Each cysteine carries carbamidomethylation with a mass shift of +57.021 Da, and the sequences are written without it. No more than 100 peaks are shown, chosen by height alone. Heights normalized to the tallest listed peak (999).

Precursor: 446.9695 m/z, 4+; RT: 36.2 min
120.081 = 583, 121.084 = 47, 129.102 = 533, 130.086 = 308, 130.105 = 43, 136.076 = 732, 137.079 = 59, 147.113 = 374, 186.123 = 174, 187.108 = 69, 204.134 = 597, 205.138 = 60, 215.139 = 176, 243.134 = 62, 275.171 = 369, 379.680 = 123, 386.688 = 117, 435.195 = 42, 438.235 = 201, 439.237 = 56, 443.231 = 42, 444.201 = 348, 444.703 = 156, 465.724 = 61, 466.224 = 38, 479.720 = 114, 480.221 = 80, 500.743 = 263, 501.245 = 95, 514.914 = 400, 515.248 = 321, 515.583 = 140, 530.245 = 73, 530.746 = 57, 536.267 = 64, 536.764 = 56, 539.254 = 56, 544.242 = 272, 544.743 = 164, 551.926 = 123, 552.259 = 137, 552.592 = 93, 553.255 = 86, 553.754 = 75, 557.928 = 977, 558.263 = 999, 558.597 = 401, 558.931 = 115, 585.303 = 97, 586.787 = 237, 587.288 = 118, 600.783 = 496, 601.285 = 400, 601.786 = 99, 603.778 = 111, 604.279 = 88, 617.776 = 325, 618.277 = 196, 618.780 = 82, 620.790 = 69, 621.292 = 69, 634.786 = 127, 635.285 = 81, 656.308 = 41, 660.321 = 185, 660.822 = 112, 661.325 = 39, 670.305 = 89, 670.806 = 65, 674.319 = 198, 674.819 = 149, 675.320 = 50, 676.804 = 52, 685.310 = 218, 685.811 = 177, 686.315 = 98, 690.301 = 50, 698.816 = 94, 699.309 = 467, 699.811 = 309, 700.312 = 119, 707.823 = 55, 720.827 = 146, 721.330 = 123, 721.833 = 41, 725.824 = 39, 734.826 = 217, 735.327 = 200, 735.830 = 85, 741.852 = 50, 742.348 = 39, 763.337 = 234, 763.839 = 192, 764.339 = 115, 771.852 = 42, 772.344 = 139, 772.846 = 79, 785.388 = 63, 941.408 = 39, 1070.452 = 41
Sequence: IEGARSRDDAEFYAGK (99%)
Mods: none; Chemical formula: C76H117N23O27; Monoisotopic mass: 1783.8489 Da; Matched intensity: 56%; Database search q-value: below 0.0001; Protein: Large ribosomal subunit protein eL33 (LOC113493012, A0A7E5VE68)
Ions assigned: 147.113 -> y1 +K, 204.134 -> y2 +G, 275.171 -> y3 +A, 438.235 -> y4 +Y, 585.303 -> y5 +F, 785.388 -> y7 +AE, 514.914 -> y14 3+, 557.928 -> y15 3+ +E, 243.134 -> b2 +IE, 443.231 -> b8 2+, 500.743 -> b9 2+ +D, 536.267 -> b10 2+ +A, 600.783 -> b11 2+ +E, 674.319 -> b12 2+ +F, 129.102 -> y1-H2O, 130.086 -> y1-NH3, 186.123 -> y2-H2O, 187.108 -> y2-NH3, 215.139 -> a2, 120.081 -> imm(F), 136.076 -> imm(Y), 121.084 -> imm(F) isotope, 130.105 -> y1-H2O isotope, 137.079 -> imm(Y) isotope, 205.138 -> y2 isotope, 439.237 -> y4 isotope, 501.245 -> b9 2+ isotope, 515.248 -> y14 3+ isotope, 515.583 -> y14 3+ 2nd isotope, 536.764 -> b10 2+ isotope, 558.263 -> y15 3+ isotope, 558.597 -> y15 3+ 2nd isotope, 558.931 -> y15 3+ 3rd isotope, 601.285 -> b11 2+ isotope, 601.786 -> b11 2+ 2nd isotope, 674.819 -> b12 2+ isotope, 675.320 -> b12 2+ 2nd isotope

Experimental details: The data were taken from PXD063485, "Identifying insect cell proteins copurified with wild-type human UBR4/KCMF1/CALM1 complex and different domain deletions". Biological source: Trichoplusia ni. Sample conditions: strain: High Five cells; material: purified recombinant human UBR4/KCMF1/CALM1 complex with copurified insect proteins; extract: HisTrap affinity and size-exclusion purification. The protease here was trypsin. MS2 spectra: HCD, acquired on Orbitrap Exploris 480.